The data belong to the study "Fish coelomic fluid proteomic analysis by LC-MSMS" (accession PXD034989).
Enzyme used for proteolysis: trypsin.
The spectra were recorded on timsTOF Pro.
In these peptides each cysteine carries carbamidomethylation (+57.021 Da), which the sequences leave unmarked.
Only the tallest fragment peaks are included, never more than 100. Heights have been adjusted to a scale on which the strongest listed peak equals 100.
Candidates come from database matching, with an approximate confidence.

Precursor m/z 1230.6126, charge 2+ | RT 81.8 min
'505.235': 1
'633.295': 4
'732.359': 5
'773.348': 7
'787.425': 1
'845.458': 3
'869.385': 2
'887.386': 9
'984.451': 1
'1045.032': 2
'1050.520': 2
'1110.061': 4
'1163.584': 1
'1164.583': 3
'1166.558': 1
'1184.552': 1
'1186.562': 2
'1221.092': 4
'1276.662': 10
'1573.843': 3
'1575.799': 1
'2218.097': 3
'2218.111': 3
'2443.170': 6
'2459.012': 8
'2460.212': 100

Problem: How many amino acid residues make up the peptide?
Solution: 22 amino acid residues.

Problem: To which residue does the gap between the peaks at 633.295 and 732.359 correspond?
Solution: A residue mass of 99.068, that of valine (V), matches the observed gap of 99.064.

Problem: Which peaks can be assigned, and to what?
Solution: 505.235 [y4]; 633.295 [y5]; 732.359 [y6]; 773.348 [b7]; 787.425 [y14++]; 845.458 [y7]; 869.385 [b8-H2O]; 887.386 [b8]; 984.451 [b9]; 1045.032 [y19++]; 1163.584 [y10]; 1166.558 [b11-H2O]; 1184.552 [b11]; 1276.662 [y11]; 1573.843 [y14]; 2218.097 [y20]; 2460.212 [precursor]

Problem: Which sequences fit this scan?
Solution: EIEGACINPTVINGFIVQSNER
Match confidence: secure, 99%

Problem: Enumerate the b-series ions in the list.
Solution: b7, b8, b9 and b11.